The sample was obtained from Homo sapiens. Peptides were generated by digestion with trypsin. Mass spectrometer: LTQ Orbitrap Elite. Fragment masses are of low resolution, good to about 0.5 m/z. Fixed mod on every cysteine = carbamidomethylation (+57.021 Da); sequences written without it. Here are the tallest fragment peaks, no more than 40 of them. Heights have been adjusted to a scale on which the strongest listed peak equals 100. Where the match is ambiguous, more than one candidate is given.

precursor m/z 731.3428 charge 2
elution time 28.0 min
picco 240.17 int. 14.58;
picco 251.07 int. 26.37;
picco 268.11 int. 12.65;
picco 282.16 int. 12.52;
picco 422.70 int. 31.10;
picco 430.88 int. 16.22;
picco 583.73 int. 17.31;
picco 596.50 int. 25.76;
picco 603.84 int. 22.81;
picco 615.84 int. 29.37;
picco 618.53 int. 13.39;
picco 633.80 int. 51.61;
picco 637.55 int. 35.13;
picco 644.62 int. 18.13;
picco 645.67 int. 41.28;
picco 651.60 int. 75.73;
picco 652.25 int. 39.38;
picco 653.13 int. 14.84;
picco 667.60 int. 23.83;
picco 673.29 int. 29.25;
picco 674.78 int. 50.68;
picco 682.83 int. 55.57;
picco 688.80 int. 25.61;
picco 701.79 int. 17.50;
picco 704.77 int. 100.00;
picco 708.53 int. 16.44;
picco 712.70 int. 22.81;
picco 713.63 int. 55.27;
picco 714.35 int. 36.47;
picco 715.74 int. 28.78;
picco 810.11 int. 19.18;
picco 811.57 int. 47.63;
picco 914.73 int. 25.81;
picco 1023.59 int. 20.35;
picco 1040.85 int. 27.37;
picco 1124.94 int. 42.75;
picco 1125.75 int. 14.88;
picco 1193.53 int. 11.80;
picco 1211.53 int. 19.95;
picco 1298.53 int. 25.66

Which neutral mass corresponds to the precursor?
Applying (m/z − 1.00728) × 2 yields 1460.671 Da.

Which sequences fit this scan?
1. LHSGEKPYQCDK [confident, 99%]

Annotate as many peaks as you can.
713.63 → y5
1040.85 → b9
1124.94 → y9
1125.75 → y9 M+1

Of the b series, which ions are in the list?
b9.

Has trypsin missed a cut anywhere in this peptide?
No site was missed.

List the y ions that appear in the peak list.
y5 and y9.